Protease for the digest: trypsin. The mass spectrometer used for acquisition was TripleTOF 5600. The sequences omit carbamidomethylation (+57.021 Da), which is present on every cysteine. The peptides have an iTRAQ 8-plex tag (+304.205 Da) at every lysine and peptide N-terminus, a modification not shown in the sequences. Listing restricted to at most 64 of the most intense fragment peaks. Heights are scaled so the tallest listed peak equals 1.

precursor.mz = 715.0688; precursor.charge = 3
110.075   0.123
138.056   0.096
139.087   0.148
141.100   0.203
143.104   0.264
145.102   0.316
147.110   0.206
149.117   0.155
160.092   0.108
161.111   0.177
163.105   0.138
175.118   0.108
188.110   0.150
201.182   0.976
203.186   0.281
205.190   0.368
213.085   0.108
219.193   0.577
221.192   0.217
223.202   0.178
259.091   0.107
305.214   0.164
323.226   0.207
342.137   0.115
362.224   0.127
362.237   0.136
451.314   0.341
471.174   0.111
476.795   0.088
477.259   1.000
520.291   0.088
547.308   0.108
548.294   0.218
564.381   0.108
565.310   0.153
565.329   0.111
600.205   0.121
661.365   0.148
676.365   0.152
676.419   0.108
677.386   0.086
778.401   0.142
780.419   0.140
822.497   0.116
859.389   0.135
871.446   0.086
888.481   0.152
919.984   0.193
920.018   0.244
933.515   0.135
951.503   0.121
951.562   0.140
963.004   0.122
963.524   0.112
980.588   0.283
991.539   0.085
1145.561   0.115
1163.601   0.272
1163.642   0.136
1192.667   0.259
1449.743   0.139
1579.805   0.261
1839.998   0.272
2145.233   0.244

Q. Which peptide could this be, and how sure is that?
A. GDAKPDEEELK (confident, 99%)

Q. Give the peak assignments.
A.
ion	m/z
intact tag	305.214
b1	362.237
y1	451.314
b2	477.259
a3	520.291
b3	548.294
b7^2	661.365
y3-17	676.419
y4	822.497
y5-18	933.515
b4	980.588
y7	1163.601
b6	1192.667
b9	1579.805

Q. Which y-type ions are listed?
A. y1, y4 and y7.

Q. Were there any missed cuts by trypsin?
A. Count: 0.